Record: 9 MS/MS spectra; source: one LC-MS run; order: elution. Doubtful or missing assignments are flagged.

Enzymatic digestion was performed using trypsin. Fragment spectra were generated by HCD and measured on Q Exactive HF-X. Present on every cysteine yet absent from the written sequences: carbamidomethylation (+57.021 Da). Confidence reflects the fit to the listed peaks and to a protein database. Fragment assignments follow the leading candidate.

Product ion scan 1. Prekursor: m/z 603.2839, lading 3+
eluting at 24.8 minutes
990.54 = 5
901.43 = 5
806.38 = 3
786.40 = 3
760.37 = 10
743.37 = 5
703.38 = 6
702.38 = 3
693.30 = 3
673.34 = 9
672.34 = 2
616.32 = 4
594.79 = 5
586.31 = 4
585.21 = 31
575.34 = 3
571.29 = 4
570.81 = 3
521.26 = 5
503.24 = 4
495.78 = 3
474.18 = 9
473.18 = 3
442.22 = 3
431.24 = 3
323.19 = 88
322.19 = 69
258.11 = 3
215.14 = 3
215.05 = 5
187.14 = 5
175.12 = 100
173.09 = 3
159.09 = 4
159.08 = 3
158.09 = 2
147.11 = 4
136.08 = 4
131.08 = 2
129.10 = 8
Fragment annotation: 175.12: y1; 431.24: y3; 616.32: y5; 673.34: y6; 760.37: y7; 571.29: b5; 672.34: b6; 743.37: b7; 901.43: b9; 158.09: y1-NH3; 442.22: b9-H2O^2
Peptide call: DRLDATATGM(+15.99)SGGQQQR
Confidence in the match: confident, 99%
Residues the ladder does not order: D1-A5, T8-G9, G13-Q14

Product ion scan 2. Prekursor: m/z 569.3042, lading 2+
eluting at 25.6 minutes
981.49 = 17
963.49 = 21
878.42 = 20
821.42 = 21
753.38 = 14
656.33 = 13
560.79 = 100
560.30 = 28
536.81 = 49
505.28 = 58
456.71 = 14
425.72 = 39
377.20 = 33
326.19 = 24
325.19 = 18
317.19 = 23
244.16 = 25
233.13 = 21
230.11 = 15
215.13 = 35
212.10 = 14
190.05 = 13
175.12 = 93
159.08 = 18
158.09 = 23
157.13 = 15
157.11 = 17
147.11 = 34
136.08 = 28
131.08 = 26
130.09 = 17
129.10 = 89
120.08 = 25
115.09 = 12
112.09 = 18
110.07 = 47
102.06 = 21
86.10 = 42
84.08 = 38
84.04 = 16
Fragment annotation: 175.12: y1; 317.19: y3; 981.49: y9; 821.42: b7; 963.49: b9; 157.11: y1-H2O; 158.09: y1-NH3; 560.30: prec-H2O^2; 560.79: prec-NH3^2; 84.04: imm(E-H2O); 102.06: imm(E); 112.09: imm(R-NH3); 136.08: imm(Y)
Peptide call: RVSYSVEAAR
Confidence in the match: probable, 90%
Residues the ladder does not order: V2-E7

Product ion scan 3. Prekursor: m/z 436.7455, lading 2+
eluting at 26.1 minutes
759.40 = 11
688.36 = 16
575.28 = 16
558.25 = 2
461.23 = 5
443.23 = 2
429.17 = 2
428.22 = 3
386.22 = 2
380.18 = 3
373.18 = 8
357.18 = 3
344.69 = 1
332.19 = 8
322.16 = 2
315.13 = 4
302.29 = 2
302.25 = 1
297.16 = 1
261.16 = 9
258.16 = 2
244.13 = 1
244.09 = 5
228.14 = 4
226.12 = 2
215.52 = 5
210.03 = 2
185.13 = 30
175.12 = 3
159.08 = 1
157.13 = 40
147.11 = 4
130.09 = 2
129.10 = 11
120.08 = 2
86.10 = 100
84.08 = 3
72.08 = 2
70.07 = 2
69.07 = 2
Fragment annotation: 147.11: y1; 261.16: y2; 332.19: y3; 461.23: y4; 575.28: y5; 688.36: y6; 344.69: y6^2; 759.40: y7; 185.13: b2; 129.10: y1-H2O; 130.09: y1-NH3; 244.13: y2-NH3; 443.23: y4-H2O; 558.25: y5-NH3; 157.13: a2; 228.14: int IN; 244.09: int NE; 315.13: int NEA; 357.18: int INE; 428.22: int AINE; 429.17: int NEAN; 84.08: imm(K-NH3); 86.10: imm(L/I)
Peptide call: IAINEANK
Confidence in the match: confident, 99%
Residues the ladder does not order: none

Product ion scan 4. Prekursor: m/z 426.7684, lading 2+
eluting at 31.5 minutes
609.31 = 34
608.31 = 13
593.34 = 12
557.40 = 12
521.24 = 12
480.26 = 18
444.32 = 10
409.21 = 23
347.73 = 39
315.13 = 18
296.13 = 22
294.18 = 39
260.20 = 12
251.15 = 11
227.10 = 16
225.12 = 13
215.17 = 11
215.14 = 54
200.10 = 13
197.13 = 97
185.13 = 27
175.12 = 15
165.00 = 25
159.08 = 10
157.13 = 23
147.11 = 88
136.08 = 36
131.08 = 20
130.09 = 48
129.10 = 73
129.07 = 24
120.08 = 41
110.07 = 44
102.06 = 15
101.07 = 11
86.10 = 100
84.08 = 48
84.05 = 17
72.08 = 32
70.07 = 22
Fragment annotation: 147.11: y1; 260.20: y2; 444.32: y4; 557.40: y5; 347.73: y6^2; 159.08: b2; 296.13: b3; 480.26: b5; 593.34: b6; 129.10: y1-H2O; 130.09: y1-NH3; 131.08: a2; 84.08: imm(K-NH3); 86.10: imm(L/I); 110.07: imm(H)
Peptide call: SAHIALLK
Confidence in the match: confident, 99%
Residues the ladder does not order: S1-A2

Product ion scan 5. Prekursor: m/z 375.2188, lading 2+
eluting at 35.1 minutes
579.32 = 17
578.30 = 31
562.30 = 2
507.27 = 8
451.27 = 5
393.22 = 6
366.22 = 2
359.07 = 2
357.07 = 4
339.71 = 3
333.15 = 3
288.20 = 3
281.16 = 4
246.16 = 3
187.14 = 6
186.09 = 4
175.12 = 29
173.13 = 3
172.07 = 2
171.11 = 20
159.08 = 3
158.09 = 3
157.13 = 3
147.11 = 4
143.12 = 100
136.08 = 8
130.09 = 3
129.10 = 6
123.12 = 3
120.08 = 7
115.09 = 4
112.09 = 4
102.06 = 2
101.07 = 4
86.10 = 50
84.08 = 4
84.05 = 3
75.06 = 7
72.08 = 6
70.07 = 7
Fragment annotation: 175.12: y1; 393.22: y3; 158.09: y1-NH3; 187.14: a2; 366.22: prec-H2O^2; 86.10: imm(L/I); 112.09: imm(R-NH3); 120.08: imm(F)
Peptide call: TLAAAFR
Confidence in the match: possible, 40%

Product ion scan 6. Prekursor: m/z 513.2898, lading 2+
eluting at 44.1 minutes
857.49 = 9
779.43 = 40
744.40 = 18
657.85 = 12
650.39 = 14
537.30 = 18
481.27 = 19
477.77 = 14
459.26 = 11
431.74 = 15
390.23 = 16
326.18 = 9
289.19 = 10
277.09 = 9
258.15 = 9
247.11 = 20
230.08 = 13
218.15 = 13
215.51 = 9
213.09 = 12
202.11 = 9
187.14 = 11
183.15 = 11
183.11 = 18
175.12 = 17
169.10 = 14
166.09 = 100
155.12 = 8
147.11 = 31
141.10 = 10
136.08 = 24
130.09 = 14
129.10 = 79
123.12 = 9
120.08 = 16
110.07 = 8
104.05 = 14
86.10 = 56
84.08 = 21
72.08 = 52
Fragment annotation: 175.12: y1; 744.40: y7; 857.49: y8; 477.77: y9^2; 169.10: b2; 141.10: a2; 86.10: imm(L/I)
Peptide call: APLDAQALAR
Confidence in the match: probable, 90%
Residues the ladder does not order: D4-A9

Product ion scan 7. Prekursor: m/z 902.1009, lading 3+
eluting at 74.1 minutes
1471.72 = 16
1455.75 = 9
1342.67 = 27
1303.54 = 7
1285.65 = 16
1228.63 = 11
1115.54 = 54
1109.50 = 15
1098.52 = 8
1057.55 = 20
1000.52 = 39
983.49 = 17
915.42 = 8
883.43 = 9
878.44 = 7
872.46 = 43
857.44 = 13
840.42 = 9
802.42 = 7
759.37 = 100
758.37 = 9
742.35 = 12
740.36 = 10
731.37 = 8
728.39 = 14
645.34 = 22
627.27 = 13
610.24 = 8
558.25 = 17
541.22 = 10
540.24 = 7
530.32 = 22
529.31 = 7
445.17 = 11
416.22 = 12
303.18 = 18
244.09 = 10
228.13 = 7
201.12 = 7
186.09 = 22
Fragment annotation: 303.18: y2; 645.34: y5; 759.37: y6; 872.46: y7; 1000.52: y8; 1115.54: y9; 1228.63: y10; 1285.65: y11; 1342.67: y12; 1471.72: y13; 186.09: b2; 445.17: b5; 558.25: b6; 758.37: b8; 857.44: b9; 742.35: y6-NH3; 983.49: y8-NH3; 1098.52: y9-NH3; 915.42: y16-H2O^2; 540.24: b6-H2O; 541.22: b6-NH3; 627.27: b7-H2O; 740.36: b8-H2O; 840.42: b9-NH3; 201.12: int IS; 228.13: int VQ; 244.09: int DQ
Peptide call: NASDGISLVQTM(+15.99)EGGLDQINDNLQR
Confidence in the match: confident, 99%
Residues the ladder does not order: N1-A2, S3-G5, S7-L8, Q10-M12, D21-L23, Q24-R25

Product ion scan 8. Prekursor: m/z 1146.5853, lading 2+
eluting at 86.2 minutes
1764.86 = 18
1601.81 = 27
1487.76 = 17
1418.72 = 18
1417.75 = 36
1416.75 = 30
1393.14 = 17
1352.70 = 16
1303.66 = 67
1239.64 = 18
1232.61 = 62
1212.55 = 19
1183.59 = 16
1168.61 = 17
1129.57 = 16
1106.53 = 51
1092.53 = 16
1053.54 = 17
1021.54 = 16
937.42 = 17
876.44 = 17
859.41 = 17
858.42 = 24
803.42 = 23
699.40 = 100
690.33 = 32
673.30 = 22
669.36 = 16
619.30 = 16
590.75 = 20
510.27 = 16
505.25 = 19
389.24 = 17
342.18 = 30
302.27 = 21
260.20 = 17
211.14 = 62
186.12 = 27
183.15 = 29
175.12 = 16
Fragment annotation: 260.20: y2; 389.24: y3; 699.40: y6; 1232.61: y11; 1303.66: y12; 1416.75: y13; 1487.76: y14; 1601.81: y15; 1764.86: y16; 876.44: b8; 510.27: b5-H2O; 858.42: b8-H2O; 859.41: b8-NH3; 1129.57: b11-H2O; 183.15: int PL-CO; 211.14: int PL; 1417.75: y13 13C
Peptide call: AVPLM(+15.99)YNALASGEM(+15.99)LPNVELK
Confidence in the match: probable, 90%
Residues the ladder does not order: A1-M5, S11-L15, P16-V18, L20-K21

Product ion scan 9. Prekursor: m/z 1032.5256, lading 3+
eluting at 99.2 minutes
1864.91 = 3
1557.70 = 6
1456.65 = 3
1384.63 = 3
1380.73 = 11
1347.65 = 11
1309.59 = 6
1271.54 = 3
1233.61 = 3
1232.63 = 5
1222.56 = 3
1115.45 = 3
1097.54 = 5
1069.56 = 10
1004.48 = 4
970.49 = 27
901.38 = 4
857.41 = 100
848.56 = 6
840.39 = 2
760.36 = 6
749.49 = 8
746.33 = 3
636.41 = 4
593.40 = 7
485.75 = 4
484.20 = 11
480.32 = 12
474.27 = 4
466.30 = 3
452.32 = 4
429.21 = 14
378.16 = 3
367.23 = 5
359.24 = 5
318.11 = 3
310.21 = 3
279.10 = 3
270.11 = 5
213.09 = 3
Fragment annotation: 359.24: y3; 474.27: y4; 760.36: y7; 857.41: y8; 429.21: y8^2; 970.49: y9; 485.75: y9^2; 1069.56: y10; 1232.63: y11; 1347.65: y12; 480.32: b5; 593.40: b6; 749.49: b8; 848.56: b9; 1380.73: b14; 840.39: y8-NH3; 452.32: a5; 213.09: int DP; 270.11: int PDG; 279.10: int DY; 310.21: int IPV; 367.23: int GIPV; 378.16: int VDY; 466.30: int PVIGV; 484.20: int PDGVD
Peptide call: LGIPVIGVVDTNSDPDGVDYVIPGNDDAIR
Confidence in the match: probable, 90%
Residues the ladder does not order: L1-V5, G7-V8, D10-D14, P15-V18, G24-D26, A28-R30